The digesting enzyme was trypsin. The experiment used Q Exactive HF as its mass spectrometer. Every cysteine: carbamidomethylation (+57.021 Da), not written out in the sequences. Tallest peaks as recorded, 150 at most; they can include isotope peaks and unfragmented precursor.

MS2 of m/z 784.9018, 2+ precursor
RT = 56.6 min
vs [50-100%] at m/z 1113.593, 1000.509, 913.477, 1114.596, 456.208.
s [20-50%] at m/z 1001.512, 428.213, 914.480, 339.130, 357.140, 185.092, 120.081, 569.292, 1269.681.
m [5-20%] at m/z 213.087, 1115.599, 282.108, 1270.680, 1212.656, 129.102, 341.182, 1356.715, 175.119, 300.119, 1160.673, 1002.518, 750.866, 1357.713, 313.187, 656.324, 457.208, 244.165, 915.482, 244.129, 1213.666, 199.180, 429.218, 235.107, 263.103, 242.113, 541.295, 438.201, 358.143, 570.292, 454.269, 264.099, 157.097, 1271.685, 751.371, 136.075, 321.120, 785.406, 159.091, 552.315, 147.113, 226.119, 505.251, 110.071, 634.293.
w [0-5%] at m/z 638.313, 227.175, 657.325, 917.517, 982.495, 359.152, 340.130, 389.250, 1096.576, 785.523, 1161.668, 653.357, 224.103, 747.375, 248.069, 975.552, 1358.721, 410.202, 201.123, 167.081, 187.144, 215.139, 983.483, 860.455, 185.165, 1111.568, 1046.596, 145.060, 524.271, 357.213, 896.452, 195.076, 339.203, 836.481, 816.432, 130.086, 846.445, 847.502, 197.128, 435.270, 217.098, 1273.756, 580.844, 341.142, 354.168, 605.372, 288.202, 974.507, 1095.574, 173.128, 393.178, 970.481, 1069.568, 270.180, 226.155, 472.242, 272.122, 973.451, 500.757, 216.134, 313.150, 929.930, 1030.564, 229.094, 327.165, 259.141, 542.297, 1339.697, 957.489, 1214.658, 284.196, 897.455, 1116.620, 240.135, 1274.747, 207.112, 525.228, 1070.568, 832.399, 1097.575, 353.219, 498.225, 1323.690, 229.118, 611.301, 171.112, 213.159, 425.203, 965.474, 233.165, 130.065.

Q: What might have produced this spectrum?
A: DPSGVLSPYTYTLR 99%

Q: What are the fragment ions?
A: int. GV-CO 129.10, imm. Y 136.08, int. SG 145.06, int. GV 157.10, int. LS-CO 173.13, y1 175.12, a2 185.09, int. VL-CO 185.17, int. TL-CO 187.14, b2-H2O 195.08, int. TL-H2O 197.13, int. LS 201.12, b2 213.09, int. VL 213.16, int. TL 215.14, int. PSG-H2O 224.10, int. SGV-H2O 226.12, int. PSG 242.11, int. SGV 244.13, int. GVL 270.18, a3 272.12, b3-H2O 282.11, y2 288.20, b3 300.12, b4-H2O 339.13, b4-H2O M+1 340.13, int. PSGV 341.18, b4 357.14, int. SGVL 357.21, b4 M+1 358.14, y3 389.25, a5 428.21, a5 M+1 429.22, b5-H2O 438.20, int. PSGVL 454.27, b5 456.21, b5 M+1 457.21, y8++ 500.76, a6 541.30, a6 M+1 542.30, y4 552.32, b6 569.29, b6 M+1 570.29, b7-H2O 638.31, y5 653.36, b7 656.32, b7 M+1 657.33, y6 816.43, y7-NH3 896.45, y7-NH3 M+1 897.46, y7 913.48, y7 M+1 914.48, y7 M+2 915.48, y8-H2O 982.50, y8-NH3 983.48, y8 1000.51, y8 M+1 1001.51, y8 M+2 1002.52, y9-H2O 1095.57, y9 1113.59, y9 M+1 1114.60, y9 M+2 1115.60, y10 1212.66, y10 M+1 1213.67, y11 1269.68, y11 M+1 1270.68, y11 M+2 1271.69, y12-NH3 1339.70, y12 1356.72, y12 M+1 1357.71, y12 M+2 1358.72

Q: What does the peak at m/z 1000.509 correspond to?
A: m/z 1000.509 corresponds to y8, i.e. the last 8 residues (SPYTYTLR), charge 1+.

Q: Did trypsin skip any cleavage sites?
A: Zero missed sites.